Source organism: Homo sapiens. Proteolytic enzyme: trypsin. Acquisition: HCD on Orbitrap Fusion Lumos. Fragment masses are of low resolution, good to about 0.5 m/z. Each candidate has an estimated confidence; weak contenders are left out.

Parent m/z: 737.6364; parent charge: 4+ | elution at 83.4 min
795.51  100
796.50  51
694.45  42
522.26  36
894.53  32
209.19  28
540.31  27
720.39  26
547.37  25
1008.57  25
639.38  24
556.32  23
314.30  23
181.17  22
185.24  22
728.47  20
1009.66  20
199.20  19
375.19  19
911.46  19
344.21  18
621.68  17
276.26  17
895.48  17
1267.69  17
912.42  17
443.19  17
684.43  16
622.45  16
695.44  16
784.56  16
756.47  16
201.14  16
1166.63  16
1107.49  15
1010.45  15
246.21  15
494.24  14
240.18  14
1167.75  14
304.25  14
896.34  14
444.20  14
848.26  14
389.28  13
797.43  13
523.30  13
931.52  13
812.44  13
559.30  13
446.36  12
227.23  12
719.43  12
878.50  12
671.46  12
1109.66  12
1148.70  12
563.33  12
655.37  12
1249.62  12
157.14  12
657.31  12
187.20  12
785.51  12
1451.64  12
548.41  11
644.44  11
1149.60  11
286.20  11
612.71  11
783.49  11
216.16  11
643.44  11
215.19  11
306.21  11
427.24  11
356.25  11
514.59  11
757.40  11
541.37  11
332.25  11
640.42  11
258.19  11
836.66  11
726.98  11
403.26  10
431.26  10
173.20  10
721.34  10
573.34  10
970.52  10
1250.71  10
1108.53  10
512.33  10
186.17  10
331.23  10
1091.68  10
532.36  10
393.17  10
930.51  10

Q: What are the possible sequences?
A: EPPSFVQKPDPMDVLTGTNVTFTSIVK
Estimated probability: 99%
Also possible: n/a

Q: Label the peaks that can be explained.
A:
ion	m/z
y2	246.21
b3-18	306.21
b4-18 or b7^2+	393.17
y4	446.36
b5-18	540.31
b5-18 isotope	541.37
y5	547.37
y5 isotope	548.41
b10^2+	563.33
b6	657.31
y6	694.45
y6 isotope	695.44
b14^2+	784.56
y7	795.51
y7 isotope	796.50
y8	894.53
b18^2+	970.52
y9	1008.57
y9 isotope	1009.66
y10	1109.66
y11	1166.63
y11 isotope	1167.75
y12	1267.69